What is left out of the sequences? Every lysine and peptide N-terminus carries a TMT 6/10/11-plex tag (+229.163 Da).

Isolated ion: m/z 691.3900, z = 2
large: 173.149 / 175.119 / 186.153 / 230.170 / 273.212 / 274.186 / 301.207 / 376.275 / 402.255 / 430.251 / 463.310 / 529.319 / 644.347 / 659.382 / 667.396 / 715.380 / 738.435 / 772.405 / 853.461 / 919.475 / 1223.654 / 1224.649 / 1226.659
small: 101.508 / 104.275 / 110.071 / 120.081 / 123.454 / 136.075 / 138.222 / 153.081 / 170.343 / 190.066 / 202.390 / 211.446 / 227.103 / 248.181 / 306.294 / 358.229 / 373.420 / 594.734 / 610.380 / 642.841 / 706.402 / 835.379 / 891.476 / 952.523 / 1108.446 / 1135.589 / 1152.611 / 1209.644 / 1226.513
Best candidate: AEVDAGFSK
Probability: 99%
PTMs: only the fixed ones | Theoretical neutral mass: 1380.7655 Da | Precursor mass error: -0.0 ppm | Intensity explained: 59% | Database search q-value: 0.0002 | Neutral mass: 1380.765 Da
Fragment matches: {"y1": 376.275, "y2": 463.310, "y3": 610.380, "y4": 667.396, "y5": 738.435, "y6": 853.461, "y7": 952.523, "b1": 301.207, "b2": 430.251, "b3": 529.319, "b4": 644.347, "b5": 715.380, "b6": 772.405, "b7": 919.475, "a1": 273.212, "a2": 402.255, "a7": 891.476, "immonium F": 120.081, "cleaved tag": 230.170}

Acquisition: This one is from Canis lupus familiaris. Conditions of this sample: strain: MDCK-II. For digestion, trypsin was used. Spectrometer: Orbitrap Fusion Lumos.